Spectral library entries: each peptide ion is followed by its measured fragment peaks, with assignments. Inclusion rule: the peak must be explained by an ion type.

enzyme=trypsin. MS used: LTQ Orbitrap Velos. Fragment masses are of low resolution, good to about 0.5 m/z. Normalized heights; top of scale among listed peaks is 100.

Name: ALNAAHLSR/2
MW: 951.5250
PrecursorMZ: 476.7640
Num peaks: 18
175.1 11 y1
185.1 11 b2
262.2 16 y2
271.1 44 a3
299.2 14 b3
375.3 21 y3
432.3 100 y8-H2O^2
441.4 48 y8^2 or b5
512.3 45 y4
513.3 15 y4 isotope
578.3 14 b6
583.4 45 y5
584.3 17 y5 isotope
636.4 12 y6-H2O
654.4 28 y6
655.4 13 y6 isotope
768.4 33 y7
769.4 14 y7 isotope
ID confidence: 0.90